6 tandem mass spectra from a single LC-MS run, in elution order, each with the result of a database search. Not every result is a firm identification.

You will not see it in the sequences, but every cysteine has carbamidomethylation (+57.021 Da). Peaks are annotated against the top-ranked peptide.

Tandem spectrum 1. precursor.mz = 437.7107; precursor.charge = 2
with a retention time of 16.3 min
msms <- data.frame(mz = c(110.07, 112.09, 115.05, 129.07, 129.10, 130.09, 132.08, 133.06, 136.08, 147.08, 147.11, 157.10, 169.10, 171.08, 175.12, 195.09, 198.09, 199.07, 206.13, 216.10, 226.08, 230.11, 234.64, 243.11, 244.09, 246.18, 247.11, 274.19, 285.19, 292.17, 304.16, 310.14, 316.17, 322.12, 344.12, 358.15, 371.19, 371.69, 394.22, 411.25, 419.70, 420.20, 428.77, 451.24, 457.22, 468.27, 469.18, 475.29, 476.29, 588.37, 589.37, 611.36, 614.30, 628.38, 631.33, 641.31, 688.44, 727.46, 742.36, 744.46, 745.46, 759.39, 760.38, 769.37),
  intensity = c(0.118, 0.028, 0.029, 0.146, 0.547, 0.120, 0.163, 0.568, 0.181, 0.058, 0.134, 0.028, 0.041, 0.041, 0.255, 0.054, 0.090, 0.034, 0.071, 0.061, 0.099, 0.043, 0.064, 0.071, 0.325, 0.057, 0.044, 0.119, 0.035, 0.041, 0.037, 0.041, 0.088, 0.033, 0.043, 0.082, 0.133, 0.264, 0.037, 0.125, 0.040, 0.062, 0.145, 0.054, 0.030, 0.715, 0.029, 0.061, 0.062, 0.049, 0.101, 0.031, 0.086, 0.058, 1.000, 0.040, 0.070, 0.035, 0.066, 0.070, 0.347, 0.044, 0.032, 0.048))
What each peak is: immonium H at 110.07, immonium R-NH3 at 112.09, immonium Y at 136.08, y1 at 175.12, internal-GH at 195.09, a2 at 216.10, b2-H2O at 226.08, y4++ at 234.64, b2 at 244.09, y2 at 274.19, y5++ at 316.17, internal-YGH at 358.15, y6-NH3++ at 371.69, y3-NH3 at 394.22, y3 at 411.25, y4-NH3 at 451.24, internal-YGHV at 457.22, y4 at 468.27, y5-NH3 at 614.30, y5 at 631.33, y6-NH3 at 742.36, y6 at 759.39
Proposed peptide: N[Deamidated]QYGHVR, probable; NQ[Deamidated]YGHVR, unlikely

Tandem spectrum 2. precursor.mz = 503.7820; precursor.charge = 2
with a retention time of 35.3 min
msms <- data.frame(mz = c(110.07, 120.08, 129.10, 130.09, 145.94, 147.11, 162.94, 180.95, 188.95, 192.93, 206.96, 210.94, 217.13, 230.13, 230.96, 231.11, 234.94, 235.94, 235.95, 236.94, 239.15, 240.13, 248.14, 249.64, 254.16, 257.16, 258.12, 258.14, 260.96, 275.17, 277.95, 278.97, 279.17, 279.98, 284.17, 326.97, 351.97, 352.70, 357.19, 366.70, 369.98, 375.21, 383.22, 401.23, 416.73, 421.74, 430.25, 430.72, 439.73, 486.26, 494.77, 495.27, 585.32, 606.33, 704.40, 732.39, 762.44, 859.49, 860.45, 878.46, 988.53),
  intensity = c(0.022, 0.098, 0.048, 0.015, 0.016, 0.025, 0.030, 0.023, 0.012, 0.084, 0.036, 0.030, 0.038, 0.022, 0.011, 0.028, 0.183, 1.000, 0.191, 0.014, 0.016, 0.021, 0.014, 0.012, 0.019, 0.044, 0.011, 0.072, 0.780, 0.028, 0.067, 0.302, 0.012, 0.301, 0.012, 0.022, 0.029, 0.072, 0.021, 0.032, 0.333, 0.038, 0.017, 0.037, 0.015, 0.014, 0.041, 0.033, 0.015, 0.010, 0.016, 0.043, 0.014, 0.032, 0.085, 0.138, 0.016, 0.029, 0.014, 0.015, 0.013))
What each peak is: immonium H at 110.07, immonium F at 120.08, y1-H2O at 129.10, y1-NH3 at 130.09, y1 at 147.11, a2 at 217.13, b4++ at 249.64, y2-H2O at 257.16, y2-NH3 at 258.14, y2 at 275.17, b6++ at 366.70, b3-H2O at 383.22, b3 at 401.23, y7-NH3++ at 421.74, y7++ at 430.25, precursor-H2O++ at 494.77, precursor-NH3++ at 495.27, y5 at 606.33, a6 at 704.40, b6 at 732.39, y6 at 762.44, y7 at 859.49, b7 at 860.45
Proposed peptide: FPRPPHQK, probable

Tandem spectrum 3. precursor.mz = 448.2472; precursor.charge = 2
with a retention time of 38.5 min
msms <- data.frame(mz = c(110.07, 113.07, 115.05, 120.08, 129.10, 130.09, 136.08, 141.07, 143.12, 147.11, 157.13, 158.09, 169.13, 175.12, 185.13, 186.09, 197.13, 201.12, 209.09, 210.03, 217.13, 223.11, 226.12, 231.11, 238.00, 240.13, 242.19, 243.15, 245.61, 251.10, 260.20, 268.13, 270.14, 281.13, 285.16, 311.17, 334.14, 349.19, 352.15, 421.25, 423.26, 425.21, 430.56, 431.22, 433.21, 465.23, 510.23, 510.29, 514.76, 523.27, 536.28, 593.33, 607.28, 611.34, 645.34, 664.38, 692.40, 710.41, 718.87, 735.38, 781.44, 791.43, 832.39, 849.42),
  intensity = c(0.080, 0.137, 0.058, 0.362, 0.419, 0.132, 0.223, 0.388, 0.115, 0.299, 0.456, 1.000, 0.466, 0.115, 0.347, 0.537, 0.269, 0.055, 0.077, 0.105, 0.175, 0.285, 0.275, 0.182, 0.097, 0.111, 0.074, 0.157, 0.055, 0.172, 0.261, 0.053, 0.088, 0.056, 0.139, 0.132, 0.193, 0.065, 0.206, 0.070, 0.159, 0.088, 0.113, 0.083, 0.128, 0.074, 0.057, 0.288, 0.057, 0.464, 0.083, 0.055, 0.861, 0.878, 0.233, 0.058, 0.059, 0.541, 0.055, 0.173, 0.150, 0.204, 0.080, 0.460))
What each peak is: y1-H2O at 129.10, y1-NH3 at 130.09, immonium Y at 136.08, y1 at 147.11, a2 at 158.09, b2 at 186.09, y2-H2O at 242.19, y2 at 260.20, b3-NH3 at 268.13, b3 at 285.16, internal-TSY-H2O at 334.14, internal-TSY at 352.15, y3 at 423.26, internal-TSYL at 465.23, y4 at 510.29, y5-H2O at 593.33, y5 at 611.34, y6-H2O at 692.40, y6 at 710.41, y7 at 781.44
Proposed peptide: NAVTSYLK, confident

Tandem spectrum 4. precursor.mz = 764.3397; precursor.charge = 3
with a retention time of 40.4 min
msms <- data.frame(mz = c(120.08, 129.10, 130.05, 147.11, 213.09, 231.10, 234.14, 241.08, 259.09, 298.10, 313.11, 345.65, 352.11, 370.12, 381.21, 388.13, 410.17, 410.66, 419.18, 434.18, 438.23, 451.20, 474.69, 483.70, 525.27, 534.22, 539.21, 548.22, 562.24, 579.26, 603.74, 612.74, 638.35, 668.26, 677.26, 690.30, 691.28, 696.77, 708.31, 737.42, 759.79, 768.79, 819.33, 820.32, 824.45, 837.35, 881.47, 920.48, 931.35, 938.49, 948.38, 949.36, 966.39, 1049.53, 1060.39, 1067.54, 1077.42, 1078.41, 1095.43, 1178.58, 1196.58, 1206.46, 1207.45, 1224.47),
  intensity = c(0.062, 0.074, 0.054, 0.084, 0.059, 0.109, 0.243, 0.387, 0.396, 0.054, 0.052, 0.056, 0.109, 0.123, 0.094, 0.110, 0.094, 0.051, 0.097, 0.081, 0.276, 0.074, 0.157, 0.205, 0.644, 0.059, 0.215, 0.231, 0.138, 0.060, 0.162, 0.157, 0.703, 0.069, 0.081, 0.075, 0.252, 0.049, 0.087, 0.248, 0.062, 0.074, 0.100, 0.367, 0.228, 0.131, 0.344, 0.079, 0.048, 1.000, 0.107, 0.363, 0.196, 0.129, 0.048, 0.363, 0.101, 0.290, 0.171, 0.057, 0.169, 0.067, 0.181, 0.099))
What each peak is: immonium F at 120.08, y1-H2O at 129.10, y1 at 147.11, internal-Q[Deamidated]E-CO at 231.10, y2 at 234.14, internal-Q[Deamidated]E-H2O at 241.08, internal-Q[Deamidated]E at 259.09, b6-H2O++ at 345.65, internal-Q[Deamidated]EE-H2O at 370.12, y3 at 381.21, internal-Q[Deamidated]EE at 388.13, b7-H2O++ at 410.17, b7-NH3++ at 410.66, b7++ at 419.18, b4-NH3 at 434.18, y4 at 438.23, b4 at 451.20, b8-H2O++ at 474.69, b8++ at 483.70, y5 at 525.27, b9-H2O++ at 539.21, b9++ at 548.22, b5-NH3 at 562.24, b5 at 579.26, b10-H2O++ at 603.74, b10++ at 612.74, y6 at 638.35, b11-H2O++ at 668.26, b11++ at 677.26, b6-H2O at 690.30, b6-NH3 at 691.28, b12-H2O++ at 696.77, b6 at 708.31, y7 at 737.42, b14-H2O++ at 768.79, b7-H2O at 819.33, b7-NH3 at 820.32, y8 at 824.45, b7 at 837.35, y9 at 881.47, y10-H2O at 920.48, y10 at 938.49, b8-H2O at 948.38, b8-NH3 at 949.36, b8 at 966.39, y11-H2O at 1049.53, y11 at 1067.54, b9-H2O at 1077.42, b9-NH3 at 1078.41, b9 at 1095.43, y12 at 1196.58, b10-H2O at 1206.46, b10-NH3 at 1207.45, b10 at 1224.47
Proposed peptide: QGQHQQ[Deamidated]EEEEEGGSVLSGFSK, probable; QGQHQ[Deamidated]QEEEEEGGSVLSGFSK, unlikely

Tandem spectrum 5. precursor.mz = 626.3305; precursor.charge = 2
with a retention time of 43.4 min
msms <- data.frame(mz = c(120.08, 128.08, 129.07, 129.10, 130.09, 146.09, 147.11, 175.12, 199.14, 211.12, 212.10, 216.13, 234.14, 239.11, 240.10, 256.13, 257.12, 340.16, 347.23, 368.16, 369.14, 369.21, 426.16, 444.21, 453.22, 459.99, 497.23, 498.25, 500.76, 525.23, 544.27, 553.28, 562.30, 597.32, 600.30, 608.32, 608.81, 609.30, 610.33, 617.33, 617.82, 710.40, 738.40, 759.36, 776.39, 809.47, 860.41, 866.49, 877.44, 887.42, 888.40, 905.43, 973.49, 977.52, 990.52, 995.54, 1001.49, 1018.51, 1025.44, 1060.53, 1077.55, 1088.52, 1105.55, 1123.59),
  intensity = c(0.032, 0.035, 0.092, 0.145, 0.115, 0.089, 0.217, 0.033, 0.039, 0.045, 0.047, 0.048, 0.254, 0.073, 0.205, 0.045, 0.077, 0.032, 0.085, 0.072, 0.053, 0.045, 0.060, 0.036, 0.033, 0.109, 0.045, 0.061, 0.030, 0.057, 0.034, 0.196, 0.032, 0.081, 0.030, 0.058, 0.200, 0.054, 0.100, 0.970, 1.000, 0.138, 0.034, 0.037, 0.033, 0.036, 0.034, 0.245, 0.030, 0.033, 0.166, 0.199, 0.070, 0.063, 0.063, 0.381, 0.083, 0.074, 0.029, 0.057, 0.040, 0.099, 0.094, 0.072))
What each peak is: no assignments
Proposed peptide: not identified

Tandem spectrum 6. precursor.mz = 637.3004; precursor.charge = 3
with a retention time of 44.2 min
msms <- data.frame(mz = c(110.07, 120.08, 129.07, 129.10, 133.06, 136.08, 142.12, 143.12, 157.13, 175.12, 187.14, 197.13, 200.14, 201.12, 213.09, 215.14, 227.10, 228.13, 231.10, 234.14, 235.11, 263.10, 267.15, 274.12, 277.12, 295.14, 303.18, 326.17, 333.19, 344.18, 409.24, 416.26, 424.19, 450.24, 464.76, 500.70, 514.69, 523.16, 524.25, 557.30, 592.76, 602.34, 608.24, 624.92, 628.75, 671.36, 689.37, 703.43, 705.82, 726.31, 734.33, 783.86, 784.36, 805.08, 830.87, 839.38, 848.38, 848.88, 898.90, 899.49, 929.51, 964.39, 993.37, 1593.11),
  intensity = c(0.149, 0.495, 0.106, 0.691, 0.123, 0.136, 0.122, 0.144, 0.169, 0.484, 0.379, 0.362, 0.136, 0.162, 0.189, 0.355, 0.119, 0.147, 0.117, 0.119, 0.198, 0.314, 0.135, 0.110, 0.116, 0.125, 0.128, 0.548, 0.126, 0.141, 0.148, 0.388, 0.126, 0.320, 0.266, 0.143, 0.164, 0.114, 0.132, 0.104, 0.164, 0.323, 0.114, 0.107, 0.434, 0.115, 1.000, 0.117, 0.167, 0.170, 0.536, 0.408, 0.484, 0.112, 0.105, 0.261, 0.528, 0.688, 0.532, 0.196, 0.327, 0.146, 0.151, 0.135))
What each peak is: y1 at 175.12, a2 at 187.14, b2-H2O at 197.13, internal-TE-H2O at 213.09, b2 at 215.14, internal-TE at 231.10, internal-SW at 274.12, y2 at 303.18, b3-H2O at 326.17, b3 at 344.18, y6++ at 409.24, y3 at 416.26, y7-H2O++ at 464.76, y4 at 602.34, y5-H2O at 671.36, y5 at 689.37, y11++ at 705.82, b7 at 734.33, y13++ at 783.86, y13++ isotope at 784.36, y14-H2O++ at 839.38, y14++ at 848.38, y14++ isotope at 848.88, y15++ at 898.90, b9 at 964.39
Proposed peptide: LTEVGPDDDEKSWLQR, carrying a sodium ion in place of a proton (+21.982 Da) at an undetermined site, probable

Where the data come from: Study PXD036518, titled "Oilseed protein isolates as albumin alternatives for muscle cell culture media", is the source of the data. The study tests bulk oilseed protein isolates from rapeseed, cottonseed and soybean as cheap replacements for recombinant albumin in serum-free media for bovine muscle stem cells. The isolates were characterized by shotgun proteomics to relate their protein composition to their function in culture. Sample details: organism: Glycine max; material: soybean protein isolate; extract: alkaline extraction, acid precipitation, soluble at pH 7.2, ultrafiltration 3 kDa. Enzyme used for proteolysis: trypsin. Note that the data were acquired on Orbitrap Exploris 480 with HCD fragmentation.